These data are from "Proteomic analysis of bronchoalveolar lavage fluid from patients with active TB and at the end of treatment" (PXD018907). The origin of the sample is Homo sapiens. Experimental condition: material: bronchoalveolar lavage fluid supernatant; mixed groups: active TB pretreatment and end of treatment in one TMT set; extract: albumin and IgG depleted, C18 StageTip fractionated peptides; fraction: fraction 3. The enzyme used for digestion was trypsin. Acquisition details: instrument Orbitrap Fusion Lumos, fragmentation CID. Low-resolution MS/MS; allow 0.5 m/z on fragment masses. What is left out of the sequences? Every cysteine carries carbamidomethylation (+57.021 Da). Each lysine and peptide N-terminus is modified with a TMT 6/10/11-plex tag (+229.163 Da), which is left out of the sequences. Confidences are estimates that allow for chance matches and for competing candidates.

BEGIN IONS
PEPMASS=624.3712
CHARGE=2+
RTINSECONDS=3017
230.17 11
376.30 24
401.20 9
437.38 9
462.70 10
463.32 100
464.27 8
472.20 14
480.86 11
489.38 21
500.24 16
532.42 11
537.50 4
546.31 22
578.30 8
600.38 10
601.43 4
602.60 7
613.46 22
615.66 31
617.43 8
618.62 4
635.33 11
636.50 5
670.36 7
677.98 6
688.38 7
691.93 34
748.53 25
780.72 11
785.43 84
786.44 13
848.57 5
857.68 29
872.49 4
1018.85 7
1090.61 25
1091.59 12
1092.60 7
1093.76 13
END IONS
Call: GNVLGN[Deamidated]SK (99%)
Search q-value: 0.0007
Source protein: Golgi membrane protein 1 (GOLM1, Q8NBJ4)
Residues: 225-232
Organism: Homo sapiens
Order not fixed by the main ion series: G1-N2
Identified fragments:
* 376.30 = y1
* 401.20 = b2
* 463.32 = y2
* 464.27 = y2 isotope
* 472.20 = a3 or y7-H2O 2+
* 500.24 = b3
* 578.30 = y3
* 613.46 = b4
* 615.66 = p-H2O 2+
* 617.43 = y4-H2O
* 618.62 = y4-H2O isotope
* 635.33 = y4
* 636.50 = y4 isotope
* 670.36 = b5
* 748.53 = y5
* 785.43 = b6
* 786.44 = b6 isotope
* 872.49 = b7